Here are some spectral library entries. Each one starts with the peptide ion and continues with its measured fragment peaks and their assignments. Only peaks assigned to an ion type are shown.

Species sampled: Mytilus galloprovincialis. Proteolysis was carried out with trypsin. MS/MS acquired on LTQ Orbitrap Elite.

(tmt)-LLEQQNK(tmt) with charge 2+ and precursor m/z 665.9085
#1 230.170	100 intact tag
#2 343.254	34 b1
#3 585.381	27 b3
#4 988.562	26 y6
#5 456.338	23 b2
#6 315.259	22 a1
#7 875.476	21 y5
#8 746.435	21 y4
#9 618.377	18 y3
#10 713.440	18 b4
#11 376.276	17 y1
#12 841.500	17 b5
#13 490.318	12 y2
#14 557.386	8 a3
#15 685.443	8 a4
#16 955.546	5 b6
#17 729.411	5 y4-NH3
#18 813.503	5 a5
#19 971.531	3 y6-NH3
#20 428.342	3 a2
Certainty: 0.99

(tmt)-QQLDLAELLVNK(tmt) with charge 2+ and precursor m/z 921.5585
#1 230.170	100 intact tag
#2 714.398	61 b4
#3 898.516	59 b6
#4 1027.557	58 b7
#5 1015.619	41 y7
#6 486.286	41 b2
#7 1140.645	40 b8
#8 358.228	39 b1
#9 376.276	31 y1
Certainty: 0.99